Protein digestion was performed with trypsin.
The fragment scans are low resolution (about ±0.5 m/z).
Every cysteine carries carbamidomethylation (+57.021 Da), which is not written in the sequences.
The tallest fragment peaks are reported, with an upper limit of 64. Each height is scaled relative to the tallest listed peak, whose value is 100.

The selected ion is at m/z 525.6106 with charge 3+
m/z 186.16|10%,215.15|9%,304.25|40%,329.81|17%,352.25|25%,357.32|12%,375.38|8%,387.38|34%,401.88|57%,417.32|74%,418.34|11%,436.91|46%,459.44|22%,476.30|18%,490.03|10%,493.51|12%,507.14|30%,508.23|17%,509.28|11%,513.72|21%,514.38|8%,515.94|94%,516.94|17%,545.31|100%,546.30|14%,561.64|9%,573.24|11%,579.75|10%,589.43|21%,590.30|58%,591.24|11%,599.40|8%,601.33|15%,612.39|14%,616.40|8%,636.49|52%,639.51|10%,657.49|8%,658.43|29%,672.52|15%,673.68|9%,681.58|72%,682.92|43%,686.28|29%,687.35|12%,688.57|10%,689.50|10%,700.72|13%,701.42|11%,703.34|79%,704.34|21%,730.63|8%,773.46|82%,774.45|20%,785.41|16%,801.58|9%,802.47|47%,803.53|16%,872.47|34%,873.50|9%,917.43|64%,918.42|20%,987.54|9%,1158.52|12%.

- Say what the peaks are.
  304.25 y(2)
417.32 y(3)
545.31 y(4)
658.43 y(5)
329.81 y(5)++
773.46 y(6)
387.38 y(6)++
872.47 y(7)
436.91 y(7)++
493.51 y(8)++
681.58 y(11)++
590.30 b(5)
703.34 b(6)
352.25 b(6)++
802.47 b(7)
401.88 b(7)++
917.43 b(8)
459.44 b(8)++
515.94 b(9)++
1158.52 b(10)
579.75 b(10)++
636.49 b(11)++
672.52 y(11)-H2O++
573.24 b(5)-NH3
186.16 a(2)
418.34 y(3) isotope
546.30 y(4) isotope
591.24 b(5) isotope
704.34 b(6) isotope
774.45 y(6) isotope
803.53 b(7) isotope
873.50 y(7) isotope
918.42 b(8) isotope

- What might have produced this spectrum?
  1. NVDNFLVDLQIER	high

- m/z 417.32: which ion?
  The m/z 417.32 peak is y(3), meaning the last 3 residues (IER), charge 1+.

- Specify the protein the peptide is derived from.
  NAD(P)H oxidase (H2O2-forming) (A0A8W8I9Z0), residues 780 to 792 (not unique: other genes encoding it, 1).